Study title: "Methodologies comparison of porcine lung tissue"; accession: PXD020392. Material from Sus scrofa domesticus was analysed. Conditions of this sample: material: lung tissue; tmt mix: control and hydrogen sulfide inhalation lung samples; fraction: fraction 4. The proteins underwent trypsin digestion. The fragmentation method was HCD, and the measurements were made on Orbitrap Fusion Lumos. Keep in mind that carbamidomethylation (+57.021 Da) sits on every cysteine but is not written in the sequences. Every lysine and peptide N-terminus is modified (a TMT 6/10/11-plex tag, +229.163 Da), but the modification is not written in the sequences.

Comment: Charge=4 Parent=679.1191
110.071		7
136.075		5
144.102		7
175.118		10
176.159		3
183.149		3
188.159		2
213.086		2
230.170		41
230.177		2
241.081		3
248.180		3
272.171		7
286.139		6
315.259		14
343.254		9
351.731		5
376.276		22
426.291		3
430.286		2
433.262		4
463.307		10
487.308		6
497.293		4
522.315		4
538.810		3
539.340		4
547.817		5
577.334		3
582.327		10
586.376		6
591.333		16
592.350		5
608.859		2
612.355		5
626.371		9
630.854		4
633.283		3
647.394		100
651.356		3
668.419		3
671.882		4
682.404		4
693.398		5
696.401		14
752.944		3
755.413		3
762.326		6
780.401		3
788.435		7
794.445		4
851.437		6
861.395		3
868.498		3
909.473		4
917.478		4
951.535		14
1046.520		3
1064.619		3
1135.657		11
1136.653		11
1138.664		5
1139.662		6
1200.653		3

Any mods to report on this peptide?
None to report.

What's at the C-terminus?
R = arginine.

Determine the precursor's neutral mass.
2712.447 Da, i.e. (m/z − 1.00728) × 4.

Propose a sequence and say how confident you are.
{"KDYQTSPLLETQAEEHLPR": 0.99}

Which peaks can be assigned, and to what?
y1 = 175.12 | y2 = 272.17 | y4 = 522.32 | y5 = 651.36 | y6 = 780.40 | y7 = 851.44 | b2 2+ = 351.73 | b3 2+ = 433.26 | b4 2+ = 497.29 | b5 2+ = 547.82 | b6 2+ = 591.33 | b8 2+ = 696.40 | b9 2+ = 752.94 | b5-H2O 2+ = 538.81 | b6-H2O 2+ = 582.33 | b7-H2O 2+ = 630.85 | TSP internal = 286.14 | Imm-H = 110.07 | Imm-Y = 136.08 | tag ion = 230.17

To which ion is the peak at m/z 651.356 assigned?
m/z 651.356: y5, the last 5 residues (EHLPR), charge 1+.

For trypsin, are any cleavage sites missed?
Missed sites: 1, after K1.

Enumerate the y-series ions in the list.
y1, y2, y4, y5, y6 and y7.

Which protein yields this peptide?
Scinderin (A0A8D0N471), residues 397 to 415; number of other genes with the same peptide: 1.